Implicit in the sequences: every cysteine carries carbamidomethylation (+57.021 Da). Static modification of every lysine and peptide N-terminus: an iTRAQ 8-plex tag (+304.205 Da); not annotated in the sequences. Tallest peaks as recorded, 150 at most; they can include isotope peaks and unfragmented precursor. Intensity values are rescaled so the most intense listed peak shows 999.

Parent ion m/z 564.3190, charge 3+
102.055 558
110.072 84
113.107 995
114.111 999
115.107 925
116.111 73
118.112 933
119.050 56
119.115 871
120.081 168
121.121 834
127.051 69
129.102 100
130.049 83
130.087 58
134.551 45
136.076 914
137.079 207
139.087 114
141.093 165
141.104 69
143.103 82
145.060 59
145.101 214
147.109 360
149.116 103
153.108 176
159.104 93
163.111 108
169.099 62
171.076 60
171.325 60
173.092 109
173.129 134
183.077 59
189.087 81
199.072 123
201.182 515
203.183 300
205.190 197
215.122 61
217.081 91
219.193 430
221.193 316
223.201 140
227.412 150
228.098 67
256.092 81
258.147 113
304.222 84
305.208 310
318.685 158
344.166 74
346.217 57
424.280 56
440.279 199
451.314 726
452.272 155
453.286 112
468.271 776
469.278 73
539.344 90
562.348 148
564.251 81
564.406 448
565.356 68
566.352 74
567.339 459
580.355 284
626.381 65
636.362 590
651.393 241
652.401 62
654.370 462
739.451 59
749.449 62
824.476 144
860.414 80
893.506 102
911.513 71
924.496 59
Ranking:
- YVSLGSEAEK | confident
PTMs: only the fixed ones
Elemental formula: C61[13C]14H123N17[15N]2O24
Theoretical neutral mass: 1689.9399 Da
Share of listed intensity explained: 65%
Cleavages seen: 8 of 9
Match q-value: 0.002
Residues the ladder does not order: L4-G5
Annotation: 102.055 imm. E | 113.107 tag reporter | 114.111 tag reporter | 115.107 tag reporter | 116.111 tag reporter | 118.112 tag reporter | 119.115 tag reporter | 121.121 tag reporter | 127.051 int GS-18 | 136.076 imm. Y | 137.079 imm. Y iso1 | 145.060 int GS | 189.087 int SE-28 | 217.081 int SE | 305.208 whole tag | 440.279 a1 | 451.314 y1 | 468.271 b1 | 469.278 b1 iso1 | 539.344 a2 | 562.348 y2-18 | 567.339 b2 | 580.355 y2 | 626.381 a3 | 636.362 b3-18 | 651.393 y3 | 652.401 y3 iso1 | 654.370 b3 | 749.449 b4-18 | 824.476 b5 | 911.513 b6

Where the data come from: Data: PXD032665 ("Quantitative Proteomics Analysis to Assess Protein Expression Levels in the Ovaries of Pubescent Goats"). Derived from Capra hircus. Digestion of the proteins employed trypsin. Instrument | Q Exactive HF.